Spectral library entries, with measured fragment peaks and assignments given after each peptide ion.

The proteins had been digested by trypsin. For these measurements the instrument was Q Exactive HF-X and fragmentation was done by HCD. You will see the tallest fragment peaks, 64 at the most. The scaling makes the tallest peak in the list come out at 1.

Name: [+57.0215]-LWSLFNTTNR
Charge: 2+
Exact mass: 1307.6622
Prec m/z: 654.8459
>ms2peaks
101.073; 0.073 / 120.082; 0.300 immonium F / 129.104; 0.181 /
130.067; 0.113 / 130.088; 0.057 / 131.119; 0.051 /
136.077; 0.169 / 143.120; 0.884 a1 / 147.115; 0.112 /
155.120; 0.079 / 159.094; 0.271 immonium W / 173.130; 0.075 /
175.121; 0.093 y1 / 183.115; 0.127 / 183.151; 0.051 /
187.147; 0.054 / 191.120; 0.138 / 198.126; 0.399 /
199.183; 0.093 / 200.142; 0.666 / 204.137; 0.147 /
219.116; 0.112 / 228.137; 0.232 / 242.153; 0.132 /
275.175; 0.109 / 276.138; 0.140 / 284.178; 0.068 /
300.951; 0.054 / 312.174; 0.063 / 329.201; 0.559 a2 /
341.222; 0.104 / 347.209; 0.067 / 357.195; 0.140 b2 /
426.219; 0.130 b3-H2O / 444.229; 0.086 b3 / 461.253; 0.056 /
491.265; 0.062 y4 / 494.278; 0.060 / 539.305; 0.052 b4-H2O /
542.810; 0.050 / 543.311; 0.082 / 557.356; 0.053 /
558.354; 0.077 / 605.308; 0.149 y5 / 606.328; 0.053 /
624.331; 0.066 / 677.383; 0.051 / 737.408; 0.068 /
738.402; 0.052 / 743.375; 0.085 / 752.378; 0.329 y6 /
801.898; 0.066 / 802.393; 0.117 / 856.461; 0.073 /
865.464; 0.206 y7 / 867.459; 0.050 / 897.468; 0.110 /
933.520; 0.135 / 935.483; 0.069 / 952.496; 1.000 y8 /
1084.607; 0.084 / 1085.608; 0.102 / 1089.611; 0.072 /
1138.577; 0.278 y9
P(correct): 0.85